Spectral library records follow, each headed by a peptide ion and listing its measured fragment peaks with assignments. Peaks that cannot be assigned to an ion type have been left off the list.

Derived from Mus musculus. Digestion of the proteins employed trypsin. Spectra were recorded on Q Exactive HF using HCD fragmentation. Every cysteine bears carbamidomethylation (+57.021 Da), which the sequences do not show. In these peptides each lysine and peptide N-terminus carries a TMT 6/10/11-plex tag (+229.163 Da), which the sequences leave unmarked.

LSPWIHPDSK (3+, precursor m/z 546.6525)
159.092 | 74 imm W,
185.092 | 165 SP internal,
213.087 | 146 PD internal,
230.170 | 1000 tag ion,
235.119 | 73 HP internal,
284.139 | 47 PW internal,
315.258 | 63 a1,
343.254 | 308 b1,
371.171 | 87 SPW internal,
376.276 | 200 y1,
402.292 | 43 a2,
412.275 | 148 b2-H2O,
430.286 | 943 b2,
463.307 | 943 y2,
527.340 | 45 b3,
578.334 | 339 y3,
675.387 | 994 y4,
685.423 | 845 a4,
713.419 | 897 b4,
798.508 | 236 a5,
826.501 | 264 b5
Probability correct: 99%

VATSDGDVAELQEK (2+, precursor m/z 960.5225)
230.170 | 1000 tag ion,
301.244 | 200 a1,
329.238 | 280 b1,
372.280 | 23 a2,
376.276 | 232 y1,
400.275 | 168 b2,
473.328 | 21 a3,
501.323 | 89 b3,
505.319 | 123 y2,
588.356 | 51 b4,
616.349 | 23 y3-NH3,
633.377 | 85 y3,
703.383 | 209 b5,
746.461 | 135 y4,
760.404 | 24 b6,
857.420 | 32 b7-H2O,
875.431 | 253 b7,
875.502 | 25 y5,
946.541 | 73 y6,
974.499 | 88 b8,
1045.535 | 57 b9,
1045.607 | 63 y7,
1174.579 | 73 b10,
1217.657 | 59 y9
Probability correct: 99%

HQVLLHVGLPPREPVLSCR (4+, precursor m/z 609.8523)
158.092 | 134 y1-NH3,
175.119 | 490 y1,
183.149 | 246 LP-CO internal,
197.128 | 56 PV internal,
209.140 | 482 HV-CO internal,
211.144 | 55 LP internal,
223.155 | 51 LH-CO internal,
230.170 | 560 tag ion,
237.135 | 338 HV internal,
248.070 | 113 SC internal,
248.148 | 260 b2++,
251.150 | 276 LH internal,
297.682 | 225 b3++,
318.123 | 101 y2-NH3,
339.234 | 135 a1,
351.214 | 130 PPR internal,
364.234 | 50 LLH internal,
367.229 | 595 b1,
405.155 | 103 y3-NH3,
407.240 | 158 LHVG internal,
467.293 | 94 a2,
495.288 | 1000 b2,
535.265 | 155 y4,
566.361 | 165 a3,
594.356 | 861 b3,
597.308 | 125 y10-NH3++,
679.444 | 51 a4,
690.874 | 228 y12++,
707.441 | 693 b4,
731.387 | 348 y6,
740.408 | 112 y13++,
740.912 | 193 y13++ isotope,
820.525 | 472 b5,
842.421 | 53 y7-H2O,
860.428 | 115 y7,
1096.557 | 177 y9-NH3,
1193.610 | 178 y10-NH3
Probability correct: 99%

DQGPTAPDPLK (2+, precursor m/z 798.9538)
213.087 | 30 PD internal,
230.170 | 503 tag ion,
327.166 | 12 GPTA internal,
345.197 | 420 b1,
376.275 | 482 y1,
445.260 | 134 a2,
473.255 | 232 b2,
489.360 | 58 y2,
502.282 | 35 a3,
530.277 | 218 b3,
586.412 | 1000 y3,
627.330 | 41 b4,
700.383 | 100 a5,
701.440 | 15 y4,
710.366 | 74 b5-H2O,
728.377 | 180 b5,
781.405 | 66 b6-H2O,
869.528 | 25 y6,
993.483 | 30 b8-H2O,
994.469 | 26 b8-NH3,
1011.494 | 217 b8,
1067.626 | 13 y8,
1124.654 | 15 y9
Probability correct: 99%

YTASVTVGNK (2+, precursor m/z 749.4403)
230.170 | 1000 tag ion,
365.239 | 97 a1,
376.276 | 153 y1,
393.234 | 113 b1,
490.322 | 52 y2,
494.281 | 67 b2,
547.341 | 173 y3,
565.319 | 42 b3,
646.411 | 36 y4,
652.350 | 181 b4,
747.456 | 127 y5,
751.420 | 69 b5,
852.467 | 55 b6
Probability correct: 99%

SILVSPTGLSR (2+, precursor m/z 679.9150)
157.108 | 40 y1-H2O,
158.092 | 244 y1-NH3,
171.113 | 50 GL internal,
175.119 | 605 y1,
201.123 | 74 LS internal,
227.175 | 67 IL internal,
230.170 | 1000 tag ion,
238.118 | 132 PTG-H2O internal,
245.124 | 276 y2-NH3,
256.129 | 67 PTG internal,
262.151 | 128 y2,
289.207 | 312 a1,
317.202 | 749 b1,
343.161 | 141 SPTG internal,
350.195 | 40 y7-H2O++,
369.213 | 42 PTGL internal,
402.291 | 187 a2,
415.230 | 42 y4-NH3,
430.286 | 647 b2,
432.256 | 73 y4,
456.245 | 138 PTGLS internal,
515.376 | 166 a3,
543.370 | 641 b3,
613.329 | 270 y6-NH3,
630.356 | 148 y6,
642.439 | 527 b4,
699.378 | 41 y7-H2O,
700.365 | 115 y7-NH3,
711.461 | 69 b5-H2O,
717.387 | 229 y7,
729.472 | 472 b5,
816.457 | 330 y8,
929.542 | 240 y9,
984.593 | 148 b8,
1042.624 | 158 y10
Probability correct: 99%